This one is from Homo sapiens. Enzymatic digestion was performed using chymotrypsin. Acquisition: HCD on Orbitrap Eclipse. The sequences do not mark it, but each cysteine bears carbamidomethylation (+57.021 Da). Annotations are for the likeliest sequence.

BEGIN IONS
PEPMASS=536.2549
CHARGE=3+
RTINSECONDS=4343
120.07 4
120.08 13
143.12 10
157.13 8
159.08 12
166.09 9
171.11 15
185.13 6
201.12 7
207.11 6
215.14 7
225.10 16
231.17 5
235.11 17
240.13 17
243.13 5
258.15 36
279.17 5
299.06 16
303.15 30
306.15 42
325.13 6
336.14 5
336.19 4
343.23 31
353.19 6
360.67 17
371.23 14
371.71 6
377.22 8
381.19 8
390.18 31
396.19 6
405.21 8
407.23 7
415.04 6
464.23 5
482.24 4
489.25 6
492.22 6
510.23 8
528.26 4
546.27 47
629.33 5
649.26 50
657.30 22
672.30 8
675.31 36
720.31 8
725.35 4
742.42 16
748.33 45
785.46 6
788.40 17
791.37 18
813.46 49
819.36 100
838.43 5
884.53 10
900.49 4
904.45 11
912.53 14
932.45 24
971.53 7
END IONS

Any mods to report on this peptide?
No.

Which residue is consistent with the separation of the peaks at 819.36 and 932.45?
The gap amounts to 113.09; the matching residue is leucine or isoleucine (L/I) at residue mass 113.08.

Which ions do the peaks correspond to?
y1 +F	166.09
y2 +H	303.15
y3 +S	390.18
y4 +V	489.25
y5 +G	546.27
y6 +E	675.31
y7 +L	788.40
b5	649.26
b5^2	325.13
b6 +V	748.33
b7 +A	819.36
b8 +L	932.45
y5-18	528.26
y6-18	657.30
a2	235.11
a7	791.37
a8	904.45
int VA-28	143.12
int AL-28	157.13
int VA	171.11
int AL	185.13
int LE-28	215.14
int SH	225.10
int LE	243.13
int GVSH	381.19
Imm-F	120.08

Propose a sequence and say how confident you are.
FDRDDVALEGVSHF [99%]

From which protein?
Ferritin light chain (FTL, P02792), residues 38 to 51.